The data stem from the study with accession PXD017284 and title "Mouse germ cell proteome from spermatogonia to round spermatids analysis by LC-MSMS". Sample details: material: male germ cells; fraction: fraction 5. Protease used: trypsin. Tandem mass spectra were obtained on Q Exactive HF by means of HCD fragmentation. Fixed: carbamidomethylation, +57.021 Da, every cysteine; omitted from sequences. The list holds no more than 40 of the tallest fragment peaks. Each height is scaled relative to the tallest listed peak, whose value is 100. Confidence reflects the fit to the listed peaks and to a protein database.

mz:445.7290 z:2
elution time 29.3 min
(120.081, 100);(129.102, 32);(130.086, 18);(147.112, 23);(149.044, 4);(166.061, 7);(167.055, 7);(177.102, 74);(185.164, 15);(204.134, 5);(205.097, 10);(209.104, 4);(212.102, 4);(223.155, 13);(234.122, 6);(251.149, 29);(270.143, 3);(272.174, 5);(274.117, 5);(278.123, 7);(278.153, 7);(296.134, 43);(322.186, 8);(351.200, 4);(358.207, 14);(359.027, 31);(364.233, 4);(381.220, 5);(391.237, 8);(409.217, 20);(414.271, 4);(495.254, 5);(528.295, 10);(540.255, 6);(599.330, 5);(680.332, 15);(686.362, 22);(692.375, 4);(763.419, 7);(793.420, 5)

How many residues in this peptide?
The peptide is 8 residues long.

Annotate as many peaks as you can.
y1+	147.112
y2+	278.153
y3+	391.237
y4+	528.295
y5+	599.330
y6+	686.362
b2+	205.097
y1-H2O+	129.102
y1-NH3+	130.086
b3-H2O+	274.117
a2+	177.102
AH internal	209.104
HL-CO internal	223.155
HL internal	251.149
SAH-H2O internal	278.123
SAH internal	296.134
AHL internal	322.186
SAHL internal	409.217
immonium F	120.081

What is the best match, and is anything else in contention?
GFSAHLMK, 99%

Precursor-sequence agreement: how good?
Theory gives m/z 445.7313; the error is then -5.1 ppm.